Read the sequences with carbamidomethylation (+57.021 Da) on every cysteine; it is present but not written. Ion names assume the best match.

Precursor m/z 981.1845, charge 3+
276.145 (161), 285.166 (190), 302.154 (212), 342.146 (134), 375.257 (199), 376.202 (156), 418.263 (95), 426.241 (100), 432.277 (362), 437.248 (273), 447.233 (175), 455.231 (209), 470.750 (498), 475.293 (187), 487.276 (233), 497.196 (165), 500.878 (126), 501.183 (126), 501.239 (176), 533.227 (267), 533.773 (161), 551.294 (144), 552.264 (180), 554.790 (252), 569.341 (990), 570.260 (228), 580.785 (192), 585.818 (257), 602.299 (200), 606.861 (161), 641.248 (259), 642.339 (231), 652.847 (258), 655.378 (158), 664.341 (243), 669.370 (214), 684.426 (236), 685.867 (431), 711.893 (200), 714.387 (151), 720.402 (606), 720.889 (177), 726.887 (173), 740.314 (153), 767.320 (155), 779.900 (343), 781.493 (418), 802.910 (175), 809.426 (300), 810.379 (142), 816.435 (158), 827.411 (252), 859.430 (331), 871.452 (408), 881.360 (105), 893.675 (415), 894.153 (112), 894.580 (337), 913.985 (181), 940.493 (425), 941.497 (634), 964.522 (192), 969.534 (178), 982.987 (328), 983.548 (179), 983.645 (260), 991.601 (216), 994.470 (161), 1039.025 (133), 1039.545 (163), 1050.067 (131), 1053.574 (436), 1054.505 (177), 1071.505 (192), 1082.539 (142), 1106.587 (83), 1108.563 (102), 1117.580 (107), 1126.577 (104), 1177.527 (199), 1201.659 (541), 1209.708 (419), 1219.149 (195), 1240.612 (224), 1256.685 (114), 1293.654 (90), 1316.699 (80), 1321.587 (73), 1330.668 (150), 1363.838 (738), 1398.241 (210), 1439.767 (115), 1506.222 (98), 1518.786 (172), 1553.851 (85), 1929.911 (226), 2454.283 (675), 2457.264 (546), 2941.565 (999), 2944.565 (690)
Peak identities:
- y4, 432.28
- y5 +H, 569.34
- y7 +VI, 781.49
- y8 +L, 894.58
- y11 +SNN, 1209.71
- y13 +TE, 1439.77
- y13++, 720.40
- y15 +GG, 1553.85
- y17++ +TS, 871.45
- b3 +MIG, 302.15
- b5 +GK, 487.28
- b8 +PQD, 827.41
- b9 +I, 940.49
- b9++, 470.75
- b10 +I, 1053.57
- b27++, 1398.24
- y9-NH3, 991.60
- y13-NH3++, 711.89
- y21-H2O++, 1106.59
- y23-H2O++, 1219.15
- b8-NH3, 810.38
- b12-H2O++, 642.34
- b13-H2O++, 685.87
- precursor, 2941.57
- int VIHS, 437.25
- int IIFT, 475.29
- int PQDIIF, 714.39
Best candidate: MIGGKPQDIIFTSGGTESNNLVIHSVVK
Reliability: very high, 99%
Calculated mass: 2940.5379 Da
Error: -2.1 ppm
Intensity explained: 36%
Backbone bonds with an ion: 14 of 27
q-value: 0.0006
From protein: Selenocysteine lyase (SCLY, Q96I15)
Location: 85-112
Species: Homo sapiens
Stretches of unproven order: M1-G3, G4-K5, P6-D8, T12-S13, T16-E17, S18-N20, V22-I23, S25-V27

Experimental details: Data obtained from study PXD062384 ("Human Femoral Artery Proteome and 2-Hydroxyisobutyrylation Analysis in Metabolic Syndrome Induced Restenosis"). The sample analysed here came from Homo sapiens. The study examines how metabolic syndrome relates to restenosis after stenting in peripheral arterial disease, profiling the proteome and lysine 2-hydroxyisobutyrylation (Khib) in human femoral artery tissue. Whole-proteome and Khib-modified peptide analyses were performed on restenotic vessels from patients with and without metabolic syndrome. The protease used was trypsin. Run on timsTOF Pro. The software merged each recognised isotope cluster into one peak at charge 1.